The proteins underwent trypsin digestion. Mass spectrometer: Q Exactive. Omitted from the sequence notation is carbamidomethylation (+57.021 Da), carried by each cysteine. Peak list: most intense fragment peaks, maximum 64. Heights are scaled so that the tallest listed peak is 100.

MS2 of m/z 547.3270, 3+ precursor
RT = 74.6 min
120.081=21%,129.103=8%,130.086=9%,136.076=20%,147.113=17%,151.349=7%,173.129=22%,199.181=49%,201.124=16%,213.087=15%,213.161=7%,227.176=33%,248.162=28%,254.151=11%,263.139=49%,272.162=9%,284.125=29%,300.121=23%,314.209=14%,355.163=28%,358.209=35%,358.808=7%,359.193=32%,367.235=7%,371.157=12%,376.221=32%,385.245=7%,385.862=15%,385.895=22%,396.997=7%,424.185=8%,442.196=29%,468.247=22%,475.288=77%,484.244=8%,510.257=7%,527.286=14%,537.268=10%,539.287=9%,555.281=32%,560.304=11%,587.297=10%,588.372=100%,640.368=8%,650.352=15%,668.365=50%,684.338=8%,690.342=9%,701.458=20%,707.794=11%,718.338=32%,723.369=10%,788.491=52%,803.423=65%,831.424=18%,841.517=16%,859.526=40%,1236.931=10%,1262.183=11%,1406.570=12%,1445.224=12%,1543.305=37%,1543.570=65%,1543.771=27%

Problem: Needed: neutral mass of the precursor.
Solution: (m/z − 1.00728) × 3 = 1638.959 Da.

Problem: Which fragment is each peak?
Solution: 147.113 = y1 +K, 248.162 = y2 +T, 376.221 = y3 +Q, 475.288 = y4 +V, 588.372 = y5 +L, 701.458 = y6 +I, 788.491 = y7 +S, 859.526 = y8 +A, 227.176 = b2 +IL, 314.209 = b3 +S, 668.365 = b7, 129.103 = y1-H2O, 130.086 = y1-NH3, 358.209 = y3-H2O, 359.193 = y3-NH3, 841.517 = y8-H2O, 650.352 = b7-H2O, 199.181 = a2, 640.368 = a7, 173.129 = int(LS-CO), 201.124 = int(LS), 213.087 = int(PD), 213.161 = int(LV), 254.151 = int(LAS-H2O), 272.162 = int(LAS), 284.125 = int(PDA), 300.121 = int(SPD), 355.163 = int(PDAA), 371.157 = int(SPDA), 385.245 = int(LASI), 468.247 = int(PDAAL), 539.287 = int(PDAALA)

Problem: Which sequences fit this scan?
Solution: ILSPDAALASILVQTK, probability 99%

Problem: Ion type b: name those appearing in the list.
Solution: b2, b3 and b7.

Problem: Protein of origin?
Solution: ABC transporter permease (FUT82_09550, A0A0B7GY95, Treponema phagedenis), residues 228 to 243.

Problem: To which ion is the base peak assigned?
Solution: m/z 588.372 is identified as y5, representing the last 5 residues (LVQTK), charge 1+.

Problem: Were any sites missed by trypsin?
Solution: Count: 0.